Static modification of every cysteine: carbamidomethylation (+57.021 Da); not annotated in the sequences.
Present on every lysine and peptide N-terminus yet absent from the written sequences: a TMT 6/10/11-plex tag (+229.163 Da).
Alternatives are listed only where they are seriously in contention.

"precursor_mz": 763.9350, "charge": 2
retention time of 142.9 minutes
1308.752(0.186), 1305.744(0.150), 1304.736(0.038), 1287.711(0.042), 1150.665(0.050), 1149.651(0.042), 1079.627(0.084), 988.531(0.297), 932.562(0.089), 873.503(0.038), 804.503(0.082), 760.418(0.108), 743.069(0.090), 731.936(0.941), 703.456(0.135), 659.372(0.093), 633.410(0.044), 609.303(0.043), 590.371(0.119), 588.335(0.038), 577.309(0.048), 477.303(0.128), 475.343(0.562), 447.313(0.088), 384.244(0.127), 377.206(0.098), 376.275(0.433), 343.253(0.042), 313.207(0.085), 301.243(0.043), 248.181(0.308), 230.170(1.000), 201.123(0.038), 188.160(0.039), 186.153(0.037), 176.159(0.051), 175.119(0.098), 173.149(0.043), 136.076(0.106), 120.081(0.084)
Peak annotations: {"376.275": "y1 +K", "475.343": "y2 +V", "590.371": "y3 +D", "703.456": "y4 +L", "804.503": "y5 +T", "932.562": "y7 +GA", "1079.627": "y8 +F", "1150.665": "y9 +A", "377.206": "b1 +M[+15.9949]", "384.244": "b2-CH4SO", "588.335": "b4-CH4SO", "659.372": "b5-CH4SO", "760.418": "b6-CH4SO", "873.503": "b7-CH4SO", "988.531": "b8-CH4SO", "731.936": "parent-CH4SO++", "120.081": "immonium F", "230.170": "tag ion"}
Interpretation: M[+15.9949]AFGATLDVK (high)
PTMs: oxidation on M1
Calculated mass: 1525.8580 Da
Intensity explained: 71%
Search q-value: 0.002
Taxon: Homo sapiens
Measured neutral mass: 1525.855 Da
Stretches of unproven order: G4-A5

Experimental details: Sample from Homo sapiens. The sample: material: lung tissue; clinical group: never-smoker lung adenocarcinoma without EGFR or ALK alteration; extract: tryptic peptides, high-pH reversed-phase fraction, global proteome; fraction: 7. Digested with trypsin. Fragmentation by HCD; spectra measured on Q Exactive.